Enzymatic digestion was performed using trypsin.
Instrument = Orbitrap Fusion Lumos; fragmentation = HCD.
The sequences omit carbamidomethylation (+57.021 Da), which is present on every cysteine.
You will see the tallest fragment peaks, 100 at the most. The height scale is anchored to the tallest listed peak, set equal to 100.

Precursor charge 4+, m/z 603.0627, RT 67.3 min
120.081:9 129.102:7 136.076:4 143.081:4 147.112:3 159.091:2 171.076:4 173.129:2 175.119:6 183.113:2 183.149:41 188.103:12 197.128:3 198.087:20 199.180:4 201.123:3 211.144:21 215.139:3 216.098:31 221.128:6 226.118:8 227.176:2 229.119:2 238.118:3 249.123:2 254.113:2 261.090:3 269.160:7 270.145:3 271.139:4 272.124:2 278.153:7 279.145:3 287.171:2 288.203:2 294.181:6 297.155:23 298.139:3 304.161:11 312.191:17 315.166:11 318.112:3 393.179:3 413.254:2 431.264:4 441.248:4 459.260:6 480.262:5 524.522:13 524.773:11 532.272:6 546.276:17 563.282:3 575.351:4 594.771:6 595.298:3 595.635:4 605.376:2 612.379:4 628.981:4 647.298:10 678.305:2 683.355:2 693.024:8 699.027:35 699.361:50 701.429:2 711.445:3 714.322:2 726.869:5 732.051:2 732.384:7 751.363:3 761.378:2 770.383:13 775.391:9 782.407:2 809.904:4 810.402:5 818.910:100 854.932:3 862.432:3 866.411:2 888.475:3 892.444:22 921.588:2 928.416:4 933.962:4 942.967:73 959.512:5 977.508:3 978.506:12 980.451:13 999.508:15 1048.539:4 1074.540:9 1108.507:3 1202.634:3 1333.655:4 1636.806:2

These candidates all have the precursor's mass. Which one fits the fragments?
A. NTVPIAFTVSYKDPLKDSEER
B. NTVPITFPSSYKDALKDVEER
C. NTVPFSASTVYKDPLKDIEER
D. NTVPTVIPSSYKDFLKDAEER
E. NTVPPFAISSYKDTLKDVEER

Pick B, NTVPITFPSSYKDALKDVEER. Series b and y, matched ions: 9 for A, 26 for B, 7 for C, 8 for D and 12 for E.

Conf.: 0.99
Peak annotations: {"imm(F)": 120.081, "imm(Y)": 136.076, "int(TV-CO)": 173.129, "y1+": 175.119, "int(TV-H2O)": 183.113, "int(PI-CO)": 183.149, "a2+": 188.103, "int(VP)": 197.128, "b2-H2O+": 198.087, "int(TV)": 201.123, "int(PI)": 211.144, "int(IT)": 215.139, "b2+": 216.098, "int(TF-CO)": 221.128, "int(VE)": 229.119, "int(TF)": 249.123, "int(PSS-H2O)": 254.113, "int(PSS)": 272.124, "a3+": 287.171, "int(PIT-H2O)": 294.181, "b3-H2O+": 297.155, "b3-NH3+": 298.139, "y2+": 304.161, "int(PIT)": 312.191, "b3+": 315.166, "int(PITF)": 459.260, "y8++": 480.262, "y18++++": 524.522, "y18++++ M+1": 524.773, "y4+": 532.272, "y14+++": 546.276, "int(PSSYK)": 563.282, "y15+++": 595.298, "y15+++ M+1": 595.635, "y16+++": 628.981, "y5+": 647.298, "int(PSSYKD)": 678.305, "y11++": 683.355, "y18+++": 699.027, "y18+++ M+1": 699.361, "y12++": 726.869, "y19+++": 732.051, "b14++": 761.378, "y13++": 770.383, "y6+": 775.391, "y14-H2O++": 809.904, "y14-NH3++": 810.402, "y14++": 818.910, "y7+": 888.475, "y15++": 892.444, "y16-H2O++": 933.962, "y16++": 942.967, "y8+": 959.512, "y17++": 999.508, "y9+": 1074.540, "y10+": 1202.634, "y14+": 1636.806}